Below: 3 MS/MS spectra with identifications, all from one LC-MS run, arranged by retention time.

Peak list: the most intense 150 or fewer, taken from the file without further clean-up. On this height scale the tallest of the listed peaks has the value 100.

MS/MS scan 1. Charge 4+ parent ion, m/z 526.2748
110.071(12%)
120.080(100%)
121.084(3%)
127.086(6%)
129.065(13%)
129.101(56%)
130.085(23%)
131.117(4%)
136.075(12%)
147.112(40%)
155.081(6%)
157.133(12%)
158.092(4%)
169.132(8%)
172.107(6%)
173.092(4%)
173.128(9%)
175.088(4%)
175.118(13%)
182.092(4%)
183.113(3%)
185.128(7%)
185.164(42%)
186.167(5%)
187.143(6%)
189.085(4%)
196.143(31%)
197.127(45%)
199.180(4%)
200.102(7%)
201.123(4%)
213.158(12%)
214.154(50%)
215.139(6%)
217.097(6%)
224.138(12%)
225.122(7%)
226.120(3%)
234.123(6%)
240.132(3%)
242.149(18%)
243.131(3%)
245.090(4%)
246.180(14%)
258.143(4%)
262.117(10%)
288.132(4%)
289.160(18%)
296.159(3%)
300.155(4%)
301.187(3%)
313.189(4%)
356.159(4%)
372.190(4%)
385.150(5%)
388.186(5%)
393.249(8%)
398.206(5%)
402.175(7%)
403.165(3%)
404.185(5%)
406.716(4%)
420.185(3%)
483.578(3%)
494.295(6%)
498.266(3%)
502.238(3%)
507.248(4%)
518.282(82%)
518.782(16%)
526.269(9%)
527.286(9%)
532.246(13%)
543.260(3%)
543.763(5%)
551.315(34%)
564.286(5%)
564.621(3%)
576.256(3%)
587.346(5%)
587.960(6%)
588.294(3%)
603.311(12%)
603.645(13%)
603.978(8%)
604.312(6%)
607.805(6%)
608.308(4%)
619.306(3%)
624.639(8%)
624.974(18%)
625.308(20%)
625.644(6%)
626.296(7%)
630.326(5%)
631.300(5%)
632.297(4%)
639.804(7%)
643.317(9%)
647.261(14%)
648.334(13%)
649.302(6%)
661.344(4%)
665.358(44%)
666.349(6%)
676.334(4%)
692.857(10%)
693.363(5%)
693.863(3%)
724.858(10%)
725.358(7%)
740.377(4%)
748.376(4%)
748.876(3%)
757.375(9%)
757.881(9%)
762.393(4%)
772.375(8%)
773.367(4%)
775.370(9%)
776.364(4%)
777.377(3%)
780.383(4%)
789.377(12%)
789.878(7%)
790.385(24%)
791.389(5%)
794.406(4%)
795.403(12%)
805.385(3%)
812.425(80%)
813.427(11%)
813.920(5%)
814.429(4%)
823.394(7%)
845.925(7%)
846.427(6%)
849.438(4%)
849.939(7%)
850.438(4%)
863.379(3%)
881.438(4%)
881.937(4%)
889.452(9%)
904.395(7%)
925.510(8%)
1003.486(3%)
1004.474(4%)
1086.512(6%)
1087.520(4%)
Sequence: VLQALEGLKM[+15.9949]VEKDQDGGR
Conf.: probable
Modified residues: oxidation on M10; Molecular formula: C88H152N26O31S; Precursor error: -6.5 ppm; Intensity explained: 21%; Cleavages seen: 14 of 18; Taxon: Homo sapiens
Fragment annotation: y1-NH3 = 158.092, y1 = 175.118, a2 = 185.164, a2 iso1 = 186.167, b2 = 213.158, y3 = 289.160, y7++ = 388.186, y4 = 404.185, y13+++ = 483.578, y9++ = 502.238, y5 = 532.246, y15+++ = 564.286, y15+++ iso1 = 564.621, y16+++ = 587.960, y16+++ iso1 = 588.294, y11-CH4SO++ = 607.805, y11-CH4SO++ iso1 = 608.308, y11++ = 639.804, y6 = 647.261, y13-CH4SO++ = 692.857, y13-CH4SO++ iso1 = 693.363, y13-CH4SO++ iso2 = 693.863, y13++ = 724.858, y13++ iso1 = 725.358, y14-CH4SO++ = 757.375, y14-CH4SO++ iso1 = 757.881, y7 = 775.370, y14-H2O++ = 780.383, y14++ = 789.377, y14++ iso1 = 789.878, y15-CH4SO++ = 813.920, y15-CH4SO++ iso1 = 814.429, y15++ = 845.925, y15++ iso1 = 846.427, y16-CH4SO++ = 849.438, y16-CH4SO++ iso1 = 849.939, y16-CH4SO++ iso2 = 850.438, y16++ = 881.438, y16++ iso1 = 881.937, y8 = 904.395, y9 = 1003.486, y10-CH4SO = 1086.512, y10-CH4SO iso1 = 1087.520

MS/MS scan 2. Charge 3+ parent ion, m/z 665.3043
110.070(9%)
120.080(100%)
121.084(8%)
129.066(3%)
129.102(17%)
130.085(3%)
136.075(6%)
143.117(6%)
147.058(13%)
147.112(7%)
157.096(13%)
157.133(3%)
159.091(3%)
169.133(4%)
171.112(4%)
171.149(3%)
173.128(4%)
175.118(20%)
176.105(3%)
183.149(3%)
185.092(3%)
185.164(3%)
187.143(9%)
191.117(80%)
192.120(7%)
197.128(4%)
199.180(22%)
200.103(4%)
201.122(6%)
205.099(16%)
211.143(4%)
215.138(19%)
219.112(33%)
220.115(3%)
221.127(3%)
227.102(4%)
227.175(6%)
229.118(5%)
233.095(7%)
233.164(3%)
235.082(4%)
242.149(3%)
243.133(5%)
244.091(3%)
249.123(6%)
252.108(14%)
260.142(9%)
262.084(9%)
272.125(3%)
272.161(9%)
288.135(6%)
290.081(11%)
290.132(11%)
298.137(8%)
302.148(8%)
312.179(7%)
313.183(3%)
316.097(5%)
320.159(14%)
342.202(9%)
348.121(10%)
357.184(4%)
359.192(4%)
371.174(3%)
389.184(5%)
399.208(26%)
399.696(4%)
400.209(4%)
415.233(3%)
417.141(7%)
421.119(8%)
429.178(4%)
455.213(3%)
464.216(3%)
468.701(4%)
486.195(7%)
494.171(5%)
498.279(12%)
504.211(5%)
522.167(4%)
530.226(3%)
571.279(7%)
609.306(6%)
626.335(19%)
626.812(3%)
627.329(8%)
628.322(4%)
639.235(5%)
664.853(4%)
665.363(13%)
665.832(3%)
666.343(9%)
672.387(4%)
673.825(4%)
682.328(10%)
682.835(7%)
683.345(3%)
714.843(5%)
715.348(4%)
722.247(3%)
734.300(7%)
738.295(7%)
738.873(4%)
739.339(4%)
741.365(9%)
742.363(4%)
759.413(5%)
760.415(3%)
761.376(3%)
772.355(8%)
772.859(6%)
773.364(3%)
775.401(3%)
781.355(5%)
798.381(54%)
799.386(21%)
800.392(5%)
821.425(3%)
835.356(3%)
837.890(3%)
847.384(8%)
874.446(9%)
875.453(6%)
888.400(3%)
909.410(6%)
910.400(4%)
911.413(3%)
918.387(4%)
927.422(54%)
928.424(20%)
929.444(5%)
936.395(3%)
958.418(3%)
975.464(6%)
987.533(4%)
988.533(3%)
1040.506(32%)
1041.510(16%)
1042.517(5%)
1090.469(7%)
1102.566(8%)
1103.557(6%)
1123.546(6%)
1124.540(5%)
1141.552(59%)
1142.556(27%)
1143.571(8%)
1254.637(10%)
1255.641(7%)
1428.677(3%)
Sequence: AFTMDC[+71.0371]ITLEGDQVSHR
Conf.: probable
Taxon: Homo sapiens
Fragment annotation: H immonium = 110.070, F immonium = 120.080, F immonium iso1 = 121.084, y1 = 175.118, internal IT-CO = 187.143, a2 = 191.117, a2 iso1 = 192.120, internal IT-H2O = 197.128, internal TM-CO = 205.099, internal IT = 215.138, b2 = 219.112, b2 iso1 = 220.115, internal FT-CO = 221.127, internal TM = 233.095, internal LE = 243.133, internal DQ = 244.091, internal FT = 249.123, internal C[+71.0371]I-CO = 260.142, internal DC[+71.0371]-CO = 262.084, internal C[+71.0371]I = 288.135, internal DC[+71.0371] = 290.081, b3-H2O = 302.148, y2 = 312.179, y2 iso1 = 313.183, b3 = 320.159, internal TMD = 348.121, internal C[+71.0371]IT-H2O = 371.174, internal C[+71.0371]IT = 389.184, y3 = 399.208, y7++ = 399.696, y3 iso1 = 400.209, internal MDC[+71.0371] = 421.119, y8-H2O++ = 455.213, y8++ = 464.216, y4 = 498.279, internal DC[+71.0371]IT = 504.211, internal TMDC[+71.0371] = 522.167, y10++ = 571.279, y5-NH3 = 609.306, y5 = 626.335, y12++ = 714.843, y12++ iso1 = 715.348, y6 = 741.365, y6 iso1 = 742.363, y13++ = 772.355, y13++ iso1 = 772.859, y13++ iso2 = 773.364, y7-NH3 = 781.355, y7 = 798.381, y7 iso1 = 799.386, y7 iso2 = 800.392, y15++ = 888.400, y8-H2O = 909.410, b16++ = 910.400, y8 = 927.422, y8 iso1 = 928.424, b8-H2O = 936.395, y9 = 1040.506, y9 iso1 = 1041.510, y9 iso2 = 1042.517, y10-H2O = 1123.546, y10-H2O iso1 = 1124.540, y10 = 1141.552, y10 iso1 = 1142.556, y11 = 1254.637, y11 iso1 = 1255.641, y12 = 1428.677

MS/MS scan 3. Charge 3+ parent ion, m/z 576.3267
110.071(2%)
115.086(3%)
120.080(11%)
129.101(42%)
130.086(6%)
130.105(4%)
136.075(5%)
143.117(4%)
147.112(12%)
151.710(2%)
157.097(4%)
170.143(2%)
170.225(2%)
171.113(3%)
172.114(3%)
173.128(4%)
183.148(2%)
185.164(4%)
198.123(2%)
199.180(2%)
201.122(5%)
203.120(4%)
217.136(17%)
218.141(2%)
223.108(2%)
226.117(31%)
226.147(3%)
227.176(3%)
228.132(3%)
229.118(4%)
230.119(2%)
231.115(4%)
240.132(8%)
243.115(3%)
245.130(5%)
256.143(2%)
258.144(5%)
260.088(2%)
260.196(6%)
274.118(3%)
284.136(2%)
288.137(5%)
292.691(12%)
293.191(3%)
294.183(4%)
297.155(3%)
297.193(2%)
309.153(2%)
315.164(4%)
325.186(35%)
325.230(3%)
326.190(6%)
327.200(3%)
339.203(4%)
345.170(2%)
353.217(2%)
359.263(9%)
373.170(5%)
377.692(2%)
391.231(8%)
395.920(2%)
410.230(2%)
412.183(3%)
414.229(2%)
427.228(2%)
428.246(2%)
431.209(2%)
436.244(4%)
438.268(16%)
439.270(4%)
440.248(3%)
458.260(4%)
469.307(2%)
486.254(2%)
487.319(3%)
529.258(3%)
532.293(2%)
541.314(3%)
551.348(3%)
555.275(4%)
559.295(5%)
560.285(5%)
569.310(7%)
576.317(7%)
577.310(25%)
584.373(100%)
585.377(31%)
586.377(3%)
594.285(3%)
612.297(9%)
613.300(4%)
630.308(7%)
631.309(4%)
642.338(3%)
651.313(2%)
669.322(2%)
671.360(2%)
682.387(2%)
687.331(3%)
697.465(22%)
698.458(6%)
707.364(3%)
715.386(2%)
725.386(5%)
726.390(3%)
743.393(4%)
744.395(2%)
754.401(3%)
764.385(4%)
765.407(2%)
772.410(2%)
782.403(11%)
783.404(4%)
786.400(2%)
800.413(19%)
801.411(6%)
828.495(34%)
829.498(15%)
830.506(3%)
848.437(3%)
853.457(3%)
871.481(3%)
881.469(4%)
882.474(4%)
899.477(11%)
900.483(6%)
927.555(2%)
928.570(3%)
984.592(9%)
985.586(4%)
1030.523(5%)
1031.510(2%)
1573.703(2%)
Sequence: EKLSDGIGVMLPQVLK
Conf.: secure
Modified residues: none; Molecular formula: C77H135N19O23S; Precursor error: -6.7 ppm; Intensity explained: 73%; Cleavages seen: 12 of 15; Taxon: Homo sapiens
Fragment annotation: y1-H2O = 129.101, y1-NH3 = 130.086, y1-H2O iso1 = 130.105, internal GI-CO = 143.117, y1 = 147.112, internal GV = 157.097, internal GI = 171.113, internal LS-CO = 173.128, internal PQ-CO = 198.123, internal LS = 201.122, internal VM-CO = 203.120, internal ML-CO = 217.136, internal ML-CO iso1 = 218.141, internal PQ = 226.117, internal QV = 228.132, internal VM = 231.115, b2-H2O = 240.132, internal ML = 245.130, b2 = 258.144, internal SDG = 260.088, y2 = 260.196, internal GVM = 288.137, y5++ = 292.691, y5++ iso1 = 293.191, internal PQV = 325.186, internal PQV iso1 = 326.190, internal GIGV = 327.200, internal LPQ = 339.203, b3-H2O = 353.217, y3 = 359.263, internal LSDG = 373.170, internal LPQV = 438.268, internal LPQV iso1 = 439.270, b4-H2O = 440.248, b4 = 458.260, y4 = 487.319, b5-H2O = 555.275, y5 = 584.373, y5 iso1 = 585.377, y5 iso2 = 586.377, b6-H2O = 612.297, b6-H2O iso1 = 613.300, b6 = 630.308, b6 iso1 = 631.309, y6 = 697.465, b7-H2O = 725.386, b7-H2O iso1 = 726.390, b7 = 743.393, b7 iso1 = 744.395, b8-H2O = 782.403, b8-H2O iso1 = 783.404, b8 = 800.413, b8 iso1 = 801.411, y7 = 828.495, y7 iso1 = 829.498, y7 iso2 = 830.506, a9 = 871.481, b9-H2O = 881.469, b9-H2O iso1 = 882.474, b9 = 899.477, b9 iso1 = 900.483, y8 = 927.555, y9 = 984.592, b10 = 1030.523

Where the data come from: The biological source of the sample is Homo sapiens. The digest was prepared with trypsin. For these measurements the instrument was Orbitrap Exploris 480 and fragmentation was done by HCD.